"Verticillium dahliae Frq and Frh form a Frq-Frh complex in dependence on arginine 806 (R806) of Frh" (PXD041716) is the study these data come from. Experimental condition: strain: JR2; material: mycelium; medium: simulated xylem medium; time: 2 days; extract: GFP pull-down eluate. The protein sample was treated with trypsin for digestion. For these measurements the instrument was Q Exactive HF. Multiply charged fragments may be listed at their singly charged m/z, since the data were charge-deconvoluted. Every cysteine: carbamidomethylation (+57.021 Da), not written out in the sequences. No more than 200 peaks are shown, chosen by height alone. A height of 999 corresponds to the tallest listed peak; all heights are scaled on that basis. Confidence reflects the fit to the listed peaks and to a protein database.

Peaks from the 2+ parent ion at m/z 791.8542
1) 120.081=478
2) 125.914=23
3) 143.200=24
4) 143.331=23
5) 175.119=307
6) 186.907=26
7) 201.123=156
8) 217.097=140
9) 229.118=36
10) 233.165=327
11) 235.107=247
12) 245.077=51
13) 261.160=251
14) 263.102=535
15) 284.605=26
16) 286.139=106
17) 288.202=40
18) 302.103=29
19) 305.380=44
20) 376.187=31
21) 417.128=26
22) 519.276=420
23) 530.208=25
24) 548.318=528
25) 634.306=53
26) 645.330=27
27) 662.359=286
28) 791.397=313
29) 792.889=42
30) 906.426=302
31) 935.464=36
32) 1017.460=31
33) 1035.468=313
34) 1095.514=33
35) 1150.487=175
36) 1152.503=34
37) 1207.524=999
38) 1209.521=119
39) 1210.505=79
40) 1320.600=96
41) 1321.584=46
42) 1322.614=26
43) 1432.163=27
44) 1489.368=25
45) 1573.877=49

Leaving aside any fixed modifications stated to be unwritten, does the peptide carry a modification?
No, none to report.

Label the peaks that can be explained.
175.12 is y1+ +R, 288.20 is y2+ +I, 548.32 is y4+ +PY, 662.36 is y5+ +N, 906.43 is y7+ +DE, 1035.47 is y8+ +E, 1150.49 is y9+ +D, 1207.52 is y10+ +G, 1320.60 is y11+ +I, 263.10 is b2+ +FD, 376.19 is b3+ +I, 645.33 is y5-NH3+, 1017.46 is y8-H2O+, 235.11 is a2+, 201.12 is int. DI-CO, 229.12 is int. DI, 245.08 is int. DE, 286.14 is int. DIG, 417.13 is int. GDED, 120.08 is immonium F

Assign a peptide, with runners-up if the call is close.
FDIGDEDENPYIR
How sure: secure

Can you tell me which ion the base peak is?
m/z 1207.524 is y10+: the last 10 residues (GDEDENPYIR), charge 1+.

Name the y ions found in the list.
y1, y2, y4, y5, y7, y8, y9, y10 and y11.

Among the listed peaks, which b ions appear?
b2 and b3.